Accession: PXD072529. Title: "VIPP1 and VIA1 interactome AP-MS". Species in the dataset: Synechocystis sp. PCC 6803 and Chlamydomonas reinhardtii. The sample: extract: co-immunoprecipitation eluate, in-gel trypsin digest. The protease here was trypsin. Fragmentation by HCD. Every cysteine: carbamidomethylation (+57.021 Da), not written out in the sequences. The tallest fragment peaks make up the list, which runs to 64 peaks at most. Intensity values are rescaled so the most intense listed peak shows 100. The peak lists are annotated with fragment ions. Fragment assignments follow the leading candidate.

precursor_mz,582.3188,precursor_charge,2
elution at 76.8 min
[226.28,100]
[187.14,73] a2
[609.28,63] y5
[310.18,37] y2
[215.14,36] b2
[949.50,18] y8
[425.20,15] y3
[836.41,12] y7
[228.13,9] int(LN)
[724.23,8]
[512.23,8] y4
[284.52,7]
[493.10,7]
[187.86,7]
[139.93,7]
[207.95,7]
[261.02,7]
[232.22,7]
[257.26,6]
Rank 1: TLLNIPSN[+0.9840]YK - 0.99
Mods: deamidation on N8 | Calculated mass: 1162.6234 Da | Mass error: -0.3 ppm | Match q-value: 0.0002 | Organism: Chlamydomonas reinhardtii | Neutral mass: 1162.623 Da